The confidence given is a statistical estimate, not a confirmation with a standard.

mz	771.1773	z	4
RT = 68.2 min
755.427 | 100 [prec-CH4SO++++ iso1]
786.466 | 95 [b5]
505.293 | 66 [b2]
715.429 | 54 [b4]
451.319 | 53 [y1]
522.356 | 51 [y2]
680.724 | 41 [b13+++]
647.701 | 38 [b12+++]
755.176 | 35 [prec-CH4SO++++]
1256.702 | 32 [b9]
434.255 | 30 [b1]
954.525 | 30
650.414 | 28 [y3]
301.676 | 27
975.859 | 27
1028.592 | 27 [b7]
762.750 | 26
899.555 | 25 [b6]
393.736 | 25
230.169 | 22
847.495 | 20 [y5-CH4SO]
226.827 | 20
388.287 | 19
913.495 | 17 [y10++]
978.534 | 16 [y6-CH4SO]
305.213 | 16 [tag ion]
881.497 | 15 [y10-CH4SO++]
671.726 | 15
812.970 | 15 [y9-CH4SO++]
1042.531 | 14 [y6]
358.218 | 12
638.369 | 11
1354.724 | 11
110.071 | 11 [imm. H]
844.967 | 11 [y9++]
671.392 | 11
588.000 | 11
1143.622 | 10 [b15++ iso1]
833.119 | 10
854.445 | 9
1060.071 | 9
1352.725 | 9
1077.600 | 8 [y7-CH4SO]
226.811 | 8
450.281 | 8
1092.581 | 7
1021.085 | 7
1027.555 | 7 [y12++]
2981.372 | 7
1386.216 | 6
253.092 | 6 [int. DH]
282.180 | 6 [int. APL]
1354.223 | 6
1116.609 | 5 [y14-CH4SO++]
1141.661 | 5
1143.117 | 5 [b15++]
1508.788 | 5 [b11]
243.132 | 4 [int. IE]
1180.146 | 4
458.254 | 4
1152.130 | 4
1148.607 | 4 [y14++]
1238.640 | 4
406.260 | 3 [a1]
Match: [+304.2071]-EAPLAIELDHDK[+304.2071]VMNM[+15.9949]QAK[+304.2071], probability 85%; alternatively [+304.2071]-EAPLAIELDHDK[+304.2071]VM[+15.9949]NMQAK[+304.2071], probability 10%
The peaks do not settle the modification site.
PTMs: a TMTpro tag on the N-terminus, a TMTpro tag on K12, oxidation on M16 and a TMTpro tag on K19
Elemental formula: C116[13C]21H228N28[15N]6O40S2
Mass error: -0.6 ppm
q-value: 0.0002
Order not fixed by the main ion series: P3-L4, L8-D9, M14-N15

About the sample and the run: Proteolysis: trypsin. Instrument = Orbitrap Fusion Lumos.